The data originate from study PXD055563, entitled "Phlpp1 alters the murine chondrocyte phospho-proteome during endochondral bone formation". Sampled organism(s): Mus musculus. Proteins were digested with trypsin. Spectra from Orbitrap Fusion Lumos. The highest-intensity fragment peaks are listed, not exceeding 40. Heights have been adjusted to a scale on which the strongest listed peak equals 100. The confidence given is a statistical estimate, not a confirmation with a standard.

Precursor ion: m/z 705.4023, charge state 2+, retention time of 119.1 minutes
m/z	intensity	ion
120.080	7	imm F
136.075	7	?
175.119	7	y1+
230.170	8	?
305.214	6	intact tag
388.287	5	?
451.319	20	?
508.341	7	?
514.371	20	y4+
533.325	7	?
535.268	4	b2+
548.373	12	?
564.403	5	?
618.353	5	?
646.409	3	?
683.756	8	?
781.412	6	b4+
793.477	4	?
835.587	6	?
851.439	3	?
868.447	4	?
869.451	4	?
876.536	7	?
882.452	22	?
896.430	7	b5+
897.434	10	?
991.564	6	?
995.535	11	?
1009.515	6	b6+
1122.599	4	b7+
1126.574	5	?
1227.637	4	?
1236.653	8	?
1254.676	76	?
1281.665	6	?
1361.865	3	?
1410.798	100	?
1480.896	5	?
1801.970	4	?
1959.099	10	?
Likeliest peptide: [+304.2071]-DDFVDLLLR, 0.90
Molecular formula: C58[13C]7H105N13[15N]2O19; Calculated monoisotopic mass: 1408.7887 Da; Share of listed intensity explained: 15%; Protein match: Serine/threonine-protein phosphatase 6 regulatory subunit 1 (Ppp6r1, Q7TSI3); Species: Mus musculus; Order taken from the database: D1-D2, F3-V4
Probably co-isolated: [+304.2071]-IDFSDIMVLGDINTK[+304.2071]PK[+304.2071] (4+, m/z 705.41): y1+ 451.319, b2+ 533.325, y2+ 548.373, b5+ 882.452, b6+ 995.535, b7+ 1126.574, y8+ 1480.896